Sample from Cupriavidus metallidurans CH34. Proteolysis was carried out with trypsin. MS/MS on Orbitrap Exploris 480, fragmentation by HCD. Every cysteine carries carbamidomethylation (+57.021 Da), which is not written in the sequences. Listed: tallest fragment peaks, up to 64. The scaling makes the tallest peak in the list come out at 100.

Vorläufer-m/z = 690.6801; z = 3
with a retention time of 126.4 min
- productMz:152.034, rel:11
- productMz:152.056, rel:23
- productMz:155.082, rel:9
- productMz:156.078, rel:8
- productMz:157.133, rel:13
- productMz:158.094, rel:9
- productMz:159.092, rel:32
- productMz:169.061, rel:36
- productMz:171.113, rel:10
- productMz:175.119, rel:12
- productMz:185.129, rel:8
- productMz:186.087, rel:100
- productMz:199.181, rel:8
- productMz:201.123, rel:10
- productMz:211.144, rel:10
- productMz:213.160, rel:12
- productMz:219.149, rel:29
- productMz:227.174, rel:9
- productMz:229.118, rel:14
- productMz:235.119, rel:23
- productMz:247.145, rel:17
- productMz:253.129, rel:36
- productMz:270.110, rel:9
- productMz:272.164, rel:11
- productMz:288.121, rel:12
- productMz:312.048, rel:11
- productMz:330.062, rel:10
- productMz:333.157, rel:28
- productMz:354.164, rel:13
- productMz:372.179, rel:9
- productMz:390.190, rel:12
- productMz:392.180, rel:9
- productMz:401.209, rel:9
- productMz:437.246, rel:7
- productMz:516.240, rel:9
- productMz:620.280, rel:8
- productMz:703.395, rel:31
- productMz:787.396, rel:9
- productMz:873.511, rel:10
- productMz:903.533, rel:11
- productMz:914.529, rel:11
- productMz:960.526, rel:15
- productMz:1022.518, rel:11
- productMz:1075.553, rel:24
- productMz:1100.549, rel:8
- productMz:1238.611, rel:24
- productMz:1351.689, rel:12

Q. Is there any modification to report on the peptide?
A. No, nothing to report.

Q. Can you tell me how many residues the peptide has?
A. It has 19 residues.

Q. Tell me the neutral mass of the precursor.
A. Applying (m/z − 1.00728) × 3 yields 2069.018 Da.

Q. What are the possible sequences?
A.
1) GQFVESALYDSGLSLLHPH (99%)

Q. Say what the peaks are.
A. 156.078 y1, 157.133 internal AL-CO, 158.094 a2, 169.061 b2-NH3, 171.113 internal GL, 185.129 internal AL, 186.087 b2, 199.181 internal LL-CO, 201.123 internal LS, 219.149 internal FV-CO, 227.174 internal LL, 229.118 internal VE, 235.119 y2-H2O, 247.145 internal FV, 253.129 y2, 270.110 internal ESA-H2O, 288.121 internal ESA, 333.157 b3, 372.179 y3-H2O, 390.190 y3, 392.180 internal LYD, 437.246 y8 2+, 703.395 y6, 873.511 y8, 960.526 y9, 1075.553 y10, 1238.611 y11, 1351.689 y12

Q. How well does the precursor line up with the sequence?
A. Since the calculated m/z is 690.6812, the error works out to -1.6 ppm.

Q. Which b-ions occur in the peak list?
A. b2 and b3.

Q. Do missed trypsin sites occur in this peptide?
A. No, none.

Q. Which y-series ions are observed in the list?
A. y1, y2, y3, y6, y8, y9, y10, y11 and y12.